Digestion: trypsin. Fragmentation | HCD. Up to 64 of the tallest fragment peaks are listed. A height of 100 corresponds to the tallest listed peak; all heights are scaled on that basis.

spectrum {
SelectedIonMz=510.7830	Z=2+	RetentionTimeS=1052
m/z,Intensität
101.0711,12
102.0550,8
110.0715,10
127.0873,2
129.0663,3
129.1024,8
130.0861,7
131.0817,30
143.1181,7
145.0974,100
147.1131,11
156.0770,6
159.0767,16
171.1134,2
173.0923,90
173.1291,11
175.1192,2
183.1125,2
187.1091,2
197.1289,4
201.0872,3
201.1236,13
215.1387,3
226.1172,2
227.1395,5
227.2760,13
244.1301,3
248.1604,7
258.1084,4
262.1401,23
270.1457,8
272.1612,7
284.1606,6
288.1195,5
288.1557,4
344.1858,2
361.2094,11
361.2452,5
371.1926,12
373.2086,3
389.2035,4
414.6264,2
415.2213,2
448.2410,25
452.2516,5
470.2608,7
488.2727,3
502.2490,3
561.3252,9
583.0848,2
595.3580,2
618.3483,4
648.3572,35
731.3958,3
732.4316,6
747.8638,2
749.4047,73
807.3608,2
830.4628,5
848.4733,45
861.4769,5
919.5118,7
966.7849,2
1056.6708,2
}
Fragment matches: 129.1024 y_1-H2O, 130.0861 y_1-NH3, 143.1181 internal-AV-CO, 145.0974 a_2, 147.1131 y_1, 171.1134 internal-AV, 173.0923 b_2, 173.1291 internal-VT-CO, 183.1125 internal-VT-H2O, 187.1091 internal-SV, 201.1236 internal-VT, 244.1301 y_2-H2O, 262.1401 y_2, 270.1457 internal-VTS-H2O, 272.1612 b_3, 288.1557 internal-VTS, 344.1858 y_3-NH3, 361.2094 y_3, 373.2086 b_4, 389.2035 internal-TSLS, 415.2213 internal-LSVD, 448.2410 y_4, 561.3252 y_5, 648.3572 y_6, 731.3958 y_7-H2O, 749.4047 y_7, 830.4628 y_8-H2O, 848.4733 y_8, 919.5118 y_9
Proposed sequence: TAVTSLSVDK 99%
Formula: C43H77N11O17; Monoisotopic mass: 1019.5499 Da; Backbone bonds with an ion: 9 of 9; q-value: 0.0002; Observed mass: 1019.551 Da